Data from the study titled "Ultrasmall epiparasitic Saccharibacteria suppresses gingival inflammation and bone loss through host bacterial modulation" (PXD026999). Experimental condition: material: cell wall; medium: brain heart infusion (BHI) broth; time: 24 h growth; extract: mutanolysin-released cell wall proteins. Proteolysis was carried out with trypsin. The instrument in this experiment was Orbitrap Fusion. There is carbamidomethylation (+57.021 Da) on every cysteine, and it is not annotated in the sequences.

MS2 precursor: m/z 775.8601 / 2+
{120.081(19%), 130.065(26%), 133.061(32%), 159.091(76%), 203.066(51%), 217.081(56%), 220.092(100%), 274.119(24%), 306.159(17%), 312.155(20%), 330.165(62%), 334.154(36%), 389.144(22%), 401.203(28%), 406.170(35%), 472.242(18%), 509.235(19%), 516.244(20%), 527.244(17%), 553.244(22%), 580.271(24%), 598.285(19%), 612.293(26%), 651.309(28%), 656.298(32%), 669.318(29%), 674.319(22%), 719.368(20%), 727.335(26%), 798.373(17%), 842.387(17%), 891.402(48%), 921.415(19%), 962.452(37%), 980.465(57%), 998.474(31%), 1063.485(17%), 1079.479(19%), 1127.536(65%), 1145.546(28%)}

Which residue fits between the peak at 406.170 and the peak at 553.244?
Subtraction gives 147.074, which matches the residue mass of phenylalanine (F) (147.068).

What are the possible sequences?
1. SELAAGTGPDVFWSN, probability 99%

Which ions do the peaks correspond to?
220.092 is y2+ | 159.091 is Imm-W | 1127.536 is b12-H2O+ | 330.165 is b3+ | 980.465 is b11-H2O+ | 217.081 is b2+ | 203.066 is y2-NH3+ | 334.154 is int. FW | 406.170 is y3+ | 133.061 is y1+ | 998.474 is b11+ | 669.318 is b8-H2O+ | 1145.546 is b12+ | 401.203 is b4+ | 612.293 is b7-H2O+ | 274.119 is int. WS | 553.244 is y4+ | 389.144 is y3-NH3+ | 312.155 is b3-H2O+ | 120.081 is Imm-F | 921.415 is y8+ | 1079.479 is y10+ | 472.242 is b5+ | 306.159 is int. FW-CO

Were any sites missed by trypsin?
Zero.

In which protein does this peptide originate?
Extracellular solute-binding protein (FOC40_02760, A0A857A5Y4), residues 80 to 94; it is shared, with other genes numbering 3.

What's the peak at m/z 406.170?
At m/z 406.170 the ion is y3+, which denotes the last 3 residues (WSN), charge 1+.